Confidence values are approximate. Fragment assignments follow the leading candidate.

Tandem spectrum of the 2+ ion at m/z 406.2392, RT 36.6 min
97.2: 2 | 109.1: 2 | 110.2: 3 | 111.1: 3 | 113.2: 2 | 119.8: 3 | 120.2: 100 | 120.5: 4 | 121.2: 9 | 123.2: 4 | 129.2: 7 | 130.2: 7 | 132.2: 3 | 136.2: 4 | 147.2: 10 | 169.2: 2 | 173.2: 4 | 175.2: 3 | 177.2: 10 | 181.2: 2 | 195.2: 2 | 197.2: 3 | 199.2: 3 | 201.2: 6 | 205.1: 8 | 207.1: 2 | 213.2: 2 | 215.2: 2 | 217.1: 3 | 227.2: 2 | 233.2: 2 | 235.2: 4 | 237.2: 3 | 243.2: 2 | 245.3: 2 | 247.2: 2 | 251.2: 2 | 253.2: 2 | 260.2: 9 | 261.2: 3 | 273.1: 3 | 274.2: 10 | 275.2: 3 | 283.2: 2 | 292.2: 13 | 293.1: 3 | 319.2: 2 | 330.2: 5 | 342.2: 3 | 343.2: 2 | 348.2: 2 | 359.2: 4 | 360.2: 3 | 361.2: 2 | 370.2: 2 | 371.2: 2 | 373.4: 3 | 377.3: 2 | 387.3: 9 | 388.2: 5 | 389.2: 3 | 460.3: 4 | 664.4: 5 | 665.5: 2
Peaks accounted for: y1 at 147.2, y2 at 260.2, y3 at 373.4, y4 at 460.3, y6 at 664.4, b2 at 205.1, y1-NH3 at 130.2, y2-NH3 at 243.2, a2 at 177.2
Putative peptide: FGFSLIK - confident
Mods: none; Chemical formula: C41H62N8O9; Mass error: -0.2 ppm; Explained intensity: 17%; Organism: Apis mellifera

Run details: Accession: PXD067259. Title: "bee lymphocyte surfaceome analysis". The sample originates from Apis mellifera. Experimental condition: material: hemocytes; extract: cell-surface tryptic shaving peptides. Protease for the digest: trypsin. The fragmentation method was HCD, and the measurements were made on Orbitrap Exploris 240. Fragment m/z values are accurate only to about 0.5.